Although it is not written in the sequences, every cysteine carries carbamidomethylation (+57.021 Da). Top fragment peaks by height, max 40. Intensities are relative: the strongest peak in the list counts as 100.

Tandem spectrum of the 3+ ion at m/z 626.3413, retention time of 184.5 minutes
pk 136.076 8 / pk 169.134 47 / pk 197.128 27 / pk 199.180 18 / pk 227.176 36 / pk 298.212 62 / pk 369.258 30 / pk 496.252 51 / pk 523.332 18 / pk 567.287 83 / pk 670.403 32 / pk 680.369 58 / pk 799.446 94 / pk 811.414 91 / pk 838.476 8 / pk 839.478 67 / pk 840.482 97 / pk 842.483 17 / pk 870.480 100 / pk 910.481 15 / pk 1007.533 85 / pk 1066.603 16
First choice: RLVPGFEAPVMLAYSAR - 99%
Mods: none | Chemical formula: C86H137N23O22S | Calculated mass: 1876.0029 Da | Matched intensity: 73% | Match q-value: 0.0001 | Protein: Glutamine synthetase (glnA, Q88CY3) | Position in protein: 321-337 | Order taken from the database: R1-V3, P4-G5, Y14-R17
Labelled peaks: 496.252 y4, 567.287 y5, 680.369 y6, 811.414 y7, 910.481 y8, 1007.533 y9, 369.258 b3, 523.332 b5, 670.403 b6, 799.446 b7, 870.480 b8, 1066.603 b10, 842.483 a8, 169.134 int(VP-CO), 197.128 int(VP), 136.076 Imm-Y

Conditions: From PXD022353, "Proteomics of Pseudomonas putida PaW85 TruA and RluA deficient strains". The sample material stems from Pseudomonas putida KT2440. Sample conditions: strain: PaW85 (KT2440 isogenic); material: whole cells; genotype: truA deletion; medium: M9 glucose + casamino acids; time: mid-log phase. Proteins were digested with trypsin. MS instrument: LTQ Orbitrap XL.